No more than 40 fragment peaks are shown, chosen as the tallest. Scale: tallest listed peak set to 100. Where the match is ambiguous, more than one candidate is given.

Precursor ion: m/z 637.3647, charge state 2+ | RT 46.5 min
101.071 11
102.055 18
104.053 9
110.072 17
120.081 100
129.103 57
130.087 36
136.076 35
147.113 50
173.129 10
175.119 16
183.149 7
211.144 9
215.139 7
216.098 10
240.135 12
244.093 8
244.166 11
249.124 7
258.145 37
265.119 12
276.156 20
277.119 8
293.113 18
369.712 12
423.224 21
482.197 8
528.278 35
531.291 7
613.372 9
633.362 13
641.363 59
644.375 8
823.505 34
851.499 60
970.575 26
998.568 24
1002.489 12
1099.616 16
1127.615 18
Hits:
* RLEEIPLFEK (very strong)
Elemental formula: C59H96N14O17; Precursor error: +5.5 ppm; Matched intensity: 76%; Bonds covered: 6 of 9; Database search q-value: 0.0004; Protein: Eukaryotic translation initiation factor 3 subunit A (eIF3a, Q9VN25); Location: 706-715; Observed mass: 1272.715 Da
Fragment annotation: 102.055: immonium E; 120.081: immonium F; 129.103: y1-H2O; 130.087: y1-NH3; 147.113: y1; 183.149: int IP-CO; 211.144: int IP; 249.124: int FE-CO; 258.145: y2-H2O; 276.156: y2; 277.119: int FE; 369.712: b6 2+; 423.224: y3; 528.278: b4; 613.372: a5; 633.362: y5; 641.363: b5; 823.505: a7; 851.499: b7; 970.575: a8; 998.568: b8; 1099.616: a9; 1127.615: b9

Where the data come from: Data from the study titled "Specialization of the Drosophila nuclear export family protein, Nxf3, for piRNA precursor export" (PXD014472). organism=Drosophila melanogaster. The study asks how piRNA precursors from dual-strand clusters in Drosophila ovaries are exported from the nucleus, and identifies Bootlegger and Nxf3 as required factors. Nxf3 was immunoprecipitated from wild-type ovaries and its co-purifying proteins were identified by mass spectrometry. Conditions of this sample: strain: w1118; material: ovary; genotype: wild type (control); time: 3-5 days old; treatment: Nxf3 immunoprecipitation; extract: anti-Nxf3 immunoprecipitate, on-bead trypsin digest. Enzyme: trypsin. MS2 spectra: HCD, acquired on Q Exactive HF.